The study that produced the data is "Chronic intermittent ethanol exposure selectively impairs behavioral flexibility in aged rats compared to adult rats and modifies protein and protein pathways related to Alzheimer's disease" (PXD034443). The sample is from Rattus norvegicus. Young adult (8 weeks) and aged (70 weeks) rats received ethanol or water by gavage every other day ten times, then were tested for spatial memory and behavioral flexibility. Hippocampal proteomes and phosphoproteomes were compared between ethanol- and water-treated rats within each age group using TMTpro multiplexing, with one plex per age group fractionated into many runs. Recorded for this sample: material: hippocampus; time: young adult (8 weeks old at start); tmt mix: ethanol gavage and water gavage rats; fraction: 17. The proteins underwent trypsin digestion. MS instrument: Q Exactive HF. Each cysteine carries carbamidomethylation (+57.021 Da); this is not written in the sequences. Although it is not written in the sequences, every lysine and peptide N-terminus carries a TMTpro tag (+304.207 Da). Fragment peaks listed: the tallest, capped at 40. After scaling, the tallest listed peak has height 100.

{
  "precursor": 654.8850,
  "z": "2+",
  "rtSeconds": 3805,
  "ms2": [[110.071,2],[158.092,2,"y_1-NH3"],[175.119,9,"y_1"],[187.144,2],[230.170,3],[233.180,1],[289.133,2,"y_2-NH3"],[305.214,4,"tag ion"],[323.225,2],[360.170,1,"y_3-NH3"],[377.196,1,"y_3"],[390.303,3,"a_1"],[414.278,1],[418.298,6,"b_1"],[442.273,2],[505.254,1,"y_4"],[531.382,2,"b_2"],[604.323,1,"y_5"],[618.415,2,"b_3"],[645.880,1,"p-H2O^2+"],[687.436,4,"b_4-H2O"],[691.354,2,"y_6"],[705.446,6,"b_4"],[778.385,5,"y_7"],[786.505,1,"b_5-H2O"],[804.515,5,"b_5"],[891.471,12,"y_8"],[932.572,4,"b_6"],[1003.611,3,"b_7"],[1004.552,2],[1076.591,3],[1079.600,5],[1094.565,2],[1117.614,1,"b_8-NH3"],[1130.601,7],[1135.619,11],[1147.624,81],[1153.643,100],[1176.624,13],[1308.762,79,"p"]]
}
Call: ILSSVQAMR (99%)
Chemical formula: C50[13C]7H102N14[15N]2O16S
Precursor mass error: -0.1 ppm
Matched intensity: 40%
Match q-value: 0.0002
Source protein: receptor protein-tyrosine kinase (Epha4, D3ZZK3)
Position in protein: 965-973
Organism: Rattus norvegicus
Measured neutral mass: 1307.755 Da
Residues the ladder does not order: none